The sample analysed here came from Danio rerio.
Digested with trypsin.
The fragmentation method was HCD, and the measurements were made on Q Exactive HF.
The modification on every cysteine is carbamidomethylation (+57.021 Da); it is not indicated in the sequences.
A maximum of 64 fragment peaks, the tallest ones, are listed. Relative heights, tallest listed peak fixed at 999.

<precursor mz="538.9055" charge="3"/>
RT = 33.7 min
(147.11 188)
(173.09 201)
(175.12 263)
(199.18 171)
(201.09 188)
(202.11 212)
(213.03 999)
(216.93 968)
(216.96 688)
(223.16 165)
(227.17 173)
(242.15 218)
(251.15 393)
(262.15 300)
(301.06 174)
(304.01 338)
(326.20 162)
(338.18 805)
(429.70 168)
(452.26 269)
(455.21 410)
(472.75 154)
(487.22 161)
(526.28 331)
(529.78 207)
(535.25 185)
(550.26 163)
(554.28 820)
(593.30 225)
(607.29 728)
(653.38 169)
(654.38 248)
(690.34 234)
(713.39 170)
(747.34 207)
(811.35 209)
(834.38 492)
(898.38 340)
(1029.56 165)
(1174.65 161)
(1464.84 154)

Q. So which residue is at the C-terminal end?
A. Arginine [R].

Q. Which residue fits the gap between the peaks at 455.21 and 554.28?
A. The step is 99.07; valine (V) has residue mass 99.07 and matches it.

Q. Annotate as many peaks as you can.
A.
554.28 b5
338.18 y2
607.29 y5
834.38 y8-CH4SO
455.21 b4
251.15 b2
898.38 y8
526.28 a5
175.12 y1
811.35 y7
223.16 a2
550.26 y4

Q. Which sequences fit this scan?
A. HIGM(ox)VYSGM(ox)GPDYR [confident]

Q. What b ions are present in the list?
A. b2, b4 and b5.